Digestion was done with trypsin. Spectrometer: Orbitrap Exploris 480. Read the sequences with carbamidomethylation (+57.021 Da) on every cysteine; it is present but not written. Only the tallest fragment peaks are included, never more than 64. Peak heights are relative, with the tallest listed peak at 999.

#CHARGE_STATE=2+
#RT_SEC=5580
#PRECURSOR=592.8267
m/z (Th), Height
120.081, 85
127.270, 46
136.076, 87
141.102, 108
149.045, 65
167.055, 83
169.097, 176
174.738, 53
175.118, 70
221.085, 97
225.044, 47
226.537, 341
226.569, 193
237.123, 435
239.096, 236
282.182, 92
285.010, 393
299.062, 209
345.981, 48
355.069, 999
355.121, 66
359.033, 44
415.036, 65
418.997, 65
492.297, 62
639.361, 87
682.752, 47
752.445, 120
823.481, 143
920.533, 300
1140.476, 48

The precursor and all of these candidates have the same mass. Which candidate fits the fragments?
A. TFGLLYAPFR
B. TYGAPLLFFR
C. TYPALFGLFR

C, peptide TYPALFGLFR.

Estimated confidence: 99%
Ions assigned: 175.118 (y1), 492.297 (y4), 639.361 (y5), 752.445 (y6), 823.481 (y7), 920.533 (y8), 237.123 (a2), 282.182 (int. PAL), 120.081 (F immonium), 136.076 (Y immonium)